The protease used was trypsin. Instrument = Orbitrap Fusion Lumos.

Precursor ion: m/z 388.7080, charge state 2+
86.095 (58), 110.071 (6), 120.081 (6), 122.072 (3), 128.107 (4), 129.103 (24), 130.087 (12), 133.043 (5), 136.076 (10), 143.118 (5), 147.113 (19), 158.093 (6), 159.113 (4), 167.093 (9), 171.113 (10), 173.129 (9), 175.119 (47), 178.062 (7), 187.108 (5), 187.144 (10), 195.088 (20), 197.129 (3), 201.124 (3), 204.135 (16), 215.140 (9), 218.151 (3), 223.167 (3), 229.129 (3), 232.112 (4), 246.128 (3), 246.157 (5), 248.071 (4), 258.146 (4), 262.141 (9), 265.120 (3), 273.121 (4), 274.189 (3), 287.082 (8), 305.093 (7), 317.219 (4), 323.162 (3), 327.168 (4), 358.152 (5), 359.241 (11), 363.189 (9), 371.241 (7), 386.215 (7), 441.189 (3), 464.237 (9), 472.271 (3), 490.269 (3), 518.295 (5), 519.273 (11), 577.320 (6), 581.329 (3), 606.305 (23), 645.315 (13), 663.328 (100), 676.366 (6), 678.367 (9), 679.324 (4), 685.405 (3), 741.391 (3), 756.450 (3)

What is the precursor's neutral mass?
By the relation M = (m/z − 1.00728) × 2, M is 775.401 Da.

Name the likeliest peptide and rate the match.
IGSC(cam)IAR - 99%

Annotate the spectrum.
175.119 [y1], 246.157 [y2], 359.241 [y3], 519.273 [y4], 606.305 [y5], 663.328 [y6], 171.113 [b2], 258.146 [b3], 158.093 [y1-NH3], 229.129 [y2-NH3], 645.315 [y6-H2O], 323.162 [y6-H2O²⁺], 143.118 [a2], 248.071 [internal-SC(cam)], 287.082 [internal-GSC(cam)-H2O], 305.093 [internal-GSC(cam)], 86.095 [immonium L/I], 133.043 [immonium C(cam)]